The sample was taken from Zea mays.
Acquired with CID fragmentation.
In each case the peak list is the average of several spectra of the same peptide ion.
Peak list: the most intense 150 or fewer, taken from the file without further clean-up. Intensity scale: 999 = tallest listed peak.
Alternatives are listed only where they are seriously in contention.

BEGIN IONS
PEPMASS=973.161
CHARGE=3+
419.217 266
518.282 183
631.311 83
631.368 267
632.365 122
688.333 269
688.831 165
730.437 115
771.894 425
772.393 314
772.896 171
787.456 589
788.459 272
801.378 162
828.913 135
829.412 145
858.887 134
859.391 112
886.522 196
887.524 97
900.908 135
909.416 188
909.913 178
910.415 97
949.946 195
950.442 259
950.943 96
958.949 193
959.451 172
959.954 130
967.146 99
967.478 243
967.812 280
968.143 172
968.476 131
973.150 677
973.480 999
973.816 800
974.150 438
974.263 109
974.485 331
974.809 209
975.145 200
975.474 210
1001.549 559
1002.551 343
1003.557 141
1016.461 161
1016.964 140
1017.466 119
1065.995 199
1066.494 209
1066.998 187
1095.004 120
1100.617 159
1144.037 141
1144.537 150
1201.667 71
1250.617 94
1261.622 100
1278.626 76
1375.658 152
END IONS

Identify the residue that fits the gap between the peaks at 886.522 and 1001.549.
The residue mass of aspartate (D) is 115.027, which matches the gap of 115.027.

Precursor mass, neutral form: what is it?
Subtract 1.00728 from the m/z and multiply the result by 3: 2916.461 Da.

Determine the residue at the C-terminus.
K, lysine.

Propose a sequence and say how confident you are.
#1 TGWVHPNLNLENPEDTVDVGVLVGSQK - confident

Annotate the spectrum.
973.48 p 3+ M+1
973.82 p 3+ M+2
973.15 p 3+
787.46 y8
1001.55 y10
974.15 p 3+ M+3
771.89 y15 2+
1002.55 y10 M+1
772.39 y15 2+ M+1
967.81 p-NH3 3+ M+1
788.46 y8 M+1
688.33 b12 2+
631.37 y6
419.22 y4
950.44 b17-NH3 2+
967.48 p-NH3 3+
1066.49 b19 2+ M+1
1066.00 b19 2+
886.52 y9
949.95 b17-H2O 2+
958.95 b17 2+
909.42 b16 2+
1067.00 b19 2+ M+2
518.28 y5
909.91 b16 2+ M+1
959.45 b17 2+ M+1
968.14 p-NH3 3+ M+2
772.90 y15 2+ M+2
688.83 b12 2+ M+1
801.38 b14 2+
1016.46 b18 2+
1100.62 y11
1375.66 b12
1144.54 b21 2+ M+1
829.41 y16 2+ M+1
1003.56 y10 M+2
1144.04 b21 2+
1016.96 b18 2+ M+1
900.91 b16-NH3 2+
828.91 y16 2+
858.89 b15 2+
968.48 p-NH3 3+ M+3
959.95 b17 2+ M+2
632.37 y6 M+1
1017.47 b18 2+ M+2
730.44 y7
859.39 b15 2+ M+1
1261.62 b11
967.15 p-H2O 3+
887.52 y9 M+1
910.42 b16 2+ M+2
950.94 b17-NH3 2+ M+1
631.31 b11 2+
1278.63 b24 2+
1201.67 y12

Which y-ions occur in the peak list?
y4, y5, y6, y7, y8, y9, y10, y11, y12, y15 and y16.

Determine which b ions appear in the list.
b11, b12, b14, b15, b16, b17, b18, b19, b21 and b24.